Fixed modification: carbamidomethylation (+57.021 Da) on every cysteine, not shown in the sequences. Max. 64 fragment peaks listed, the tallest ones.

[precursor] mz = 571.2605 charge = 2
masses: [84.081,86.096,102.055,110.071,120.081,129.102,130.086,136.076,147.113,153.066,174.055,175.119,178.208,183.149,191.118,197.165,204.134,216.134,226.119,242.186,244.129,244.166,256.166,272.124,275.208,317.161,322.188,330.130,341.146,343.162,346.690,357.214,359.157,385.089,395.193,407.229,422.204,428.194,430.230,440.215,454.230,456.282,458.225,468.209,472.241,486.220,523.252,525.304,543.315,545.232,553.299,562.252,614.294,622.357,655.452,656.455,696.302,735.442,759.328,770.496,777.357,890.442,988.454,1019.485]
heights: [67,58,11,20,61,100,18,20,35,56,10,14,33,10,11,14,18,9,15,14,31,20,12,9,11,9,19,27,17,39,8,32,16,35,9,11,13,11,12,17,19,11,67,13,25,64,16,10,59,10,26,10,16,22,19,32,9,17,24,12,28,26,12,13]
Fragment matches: 84.081 imm K-NH3, 86.096 imm L/I, 129.102 y1-H2O, 130.086 y1-NH3, 147.113 y1, 216.134 a2, 226.119 b2-H2O, 244.129 b2, 341.146 b3-H2O, 359.157 b3, 454.230 b4-H2O, 458.225 y8-H3PO4(2+), 472.241 b4, 562.252 precursor-H2O(2+)
Sequences that fit:
#1 KDN[Deamidated]IS[Phospho]IQDK [0.99]
Calculated monoisotopic mass: 1140.5064 Da
Error: +0.1 ppm
Share of listed intensity explained: 32%
Bond coverage: 4 of 8

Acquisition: Source organism: Borreliella burgdorferi. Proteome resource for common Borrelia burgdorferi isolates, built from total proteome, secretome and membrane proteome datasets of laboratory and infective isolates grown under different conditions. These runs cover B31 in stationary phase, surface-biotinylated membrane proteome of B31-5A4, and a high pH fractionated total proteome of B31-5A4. The sample: run type: fraction series; strain: B31-5A4; extract: total proteome, high pH reversed-phase fractionation; fraction: fraction 4.